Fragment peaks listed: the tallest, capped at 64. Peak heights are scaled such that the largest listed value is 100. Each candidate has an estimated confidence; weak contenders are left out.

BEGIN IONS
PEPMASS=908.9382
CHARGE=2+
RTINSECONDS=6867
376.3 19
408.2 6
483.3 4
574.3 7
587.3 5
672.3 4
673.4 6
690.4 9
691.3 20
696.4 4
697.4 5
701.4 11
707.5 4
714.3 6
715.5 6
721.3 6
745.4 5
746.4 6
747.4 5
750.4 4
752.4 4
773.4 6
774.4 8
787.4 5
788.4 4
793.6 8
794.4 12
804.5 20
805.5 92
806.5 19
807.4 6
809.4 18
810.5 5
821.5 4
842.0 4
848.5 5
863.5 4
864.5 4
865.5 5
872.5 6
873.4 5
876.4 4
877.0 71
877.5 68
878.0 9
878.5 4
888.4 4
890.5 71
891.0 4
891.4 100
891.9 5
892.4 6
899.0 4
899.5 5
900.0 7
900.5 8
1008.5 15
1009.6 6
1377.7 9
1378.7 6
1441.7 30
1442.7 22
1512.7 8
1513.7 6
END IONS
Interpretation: [+304.2054]-APSWFDTGLSEM[+15.9949]R (confidence 90%)
Precursor error: -8.2 ppm; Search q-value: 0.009; Species: Homo sapiens; Residues the ladder does not order: P2-W4, F5-D6, T7-R13
Assignments: 809.4 is y7, 1441.7 is y12, 721.3 is y12(2+), 376.3 is b1, 746.4 is b4, 1008.5 is b6, 690.4 is y6-H2O, 691.3 is y6-NH3, 865.5 is a5, 900.0 is precursor-H2O(2+), 810.5 is y7 M+1, 1009.6 is b6 M+1, 1442.7 is y12 M+1

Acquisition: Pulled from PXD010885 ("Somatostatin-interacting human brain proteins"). Material from Homo sapiens was analysed. Conditions of this sample: material: brain frontal lobe extract; clinical group: non-dementia postmortem; extract: streptavidin affinity capture eluate with biotinylated somatostatin peptide baits; mixed baits: SST28, SST14, SST14Δ7–10 control. The digesting enzyme was trypsin. The mass spectrometer used was Orbitrap Fusion ETD, with CID as the fragmentation method. Fragment tolerance: 0.5 m/z.